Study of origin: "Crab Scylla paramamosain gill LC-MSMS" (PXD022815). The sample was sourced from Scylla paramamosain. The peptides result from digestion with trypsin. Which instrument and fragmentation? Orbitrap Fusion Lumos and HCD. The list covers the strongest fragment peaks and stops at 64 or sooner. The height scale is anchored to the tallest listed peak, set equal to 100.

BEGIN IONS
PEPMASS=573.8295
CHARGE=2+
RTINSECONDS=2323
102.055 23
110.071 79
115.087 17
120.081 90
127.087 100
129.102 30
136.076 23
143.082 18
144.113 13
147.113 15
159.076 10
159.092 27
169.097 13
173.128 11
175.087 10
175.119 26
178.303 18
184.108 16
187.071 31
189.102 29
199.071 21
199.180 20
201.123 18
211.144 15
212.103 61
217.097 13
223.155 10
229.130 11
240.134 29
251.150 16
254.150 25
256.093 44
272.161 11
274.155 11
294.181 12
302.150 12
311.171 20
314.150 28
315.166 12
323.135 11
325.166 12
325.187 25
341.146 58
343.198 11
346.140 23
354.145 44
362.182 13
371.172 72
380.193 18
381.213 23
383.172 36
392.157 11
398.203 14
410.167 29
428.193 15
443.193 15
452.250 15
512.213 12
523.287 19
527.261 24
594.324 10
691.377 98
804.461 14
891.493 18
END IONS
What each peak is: 115.087: a(2)+, 120.081: imm. F, 129.102: y(1)-H2O+, 143.082: b(2)+, 147.113: y(1)+, 240.134: internal PAA, 254.150: internal ALS-H2O, 272.161: internal ALS, 294.181: y(2)+, 311.171: internal PAAA, 325.187: b(4)-H2O+, 343.198: b(4)+, 381.213: y(3)+, 398.203: internal PAAAS, 452.250: y(4)+, 523.287: y(5)+, 594.324: y(6)+, 691.377: y(7)+, 804.461: y(8)+, 891.493: y(9)+
Top candidate: AALSLPAAASFK
P(correct): 99%
Modifications: none
Elemental formula: C53H87N13O15
Calculated mass: 1145.6445 Da
Intensity explained: 32%
Bonds covered: 10 of 11
From protein: Bifunctional purine biosynthesis protein ATIC (O3P69_017433, A0AAW0TWC8)
Position in protein: 256-267
Species: Scylla paramamosain
Measured neutral mass: 1145.644 Da
Residues the ladder does not order: none